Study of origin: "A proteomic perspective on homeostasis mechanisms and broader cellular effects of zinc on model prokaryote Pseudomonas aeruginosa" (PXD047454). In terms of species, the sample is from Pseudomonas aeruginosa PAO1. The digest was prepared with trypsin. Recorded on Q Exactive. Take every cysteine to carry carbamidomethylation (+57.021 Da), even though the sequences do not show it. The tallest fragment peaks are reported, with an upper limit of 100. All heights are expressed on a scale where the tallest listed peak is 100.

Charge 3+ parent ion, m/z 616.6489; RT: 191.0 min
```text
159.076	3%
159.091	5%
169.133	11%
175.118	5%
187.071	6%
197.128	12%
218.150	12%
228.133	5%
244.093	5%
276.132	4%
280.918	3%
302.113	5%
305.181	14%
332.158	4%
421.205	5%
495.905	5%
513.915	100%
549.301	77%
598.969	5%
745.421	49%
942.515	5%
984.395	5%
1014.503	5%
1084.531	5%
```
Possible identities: {"GEGLDWFQAVPVPFSAK": "90%"}
Elemental formula: C88H126N20O24 | Calculated monoisotopic mass: 1846.9254 Da | Precursor error: -0.3 ppm | Intensity explained: 58% | Bonds covered: 6 of 16 | Taxon: Pseudomonas aeruginosa
Marked peaks: 159.076: a(2), 159.091: W immonium, 169.133: internal-VP-28, 187.071: b(2), 197.128: internal-VP, 218.150: y(2), 244.093: b(3), 276.132: internal-FQ, 302.113: internal-DW, 305.181: y(3), 332.158: internal-PFS, 549.301: y(5), 745.421: y(7)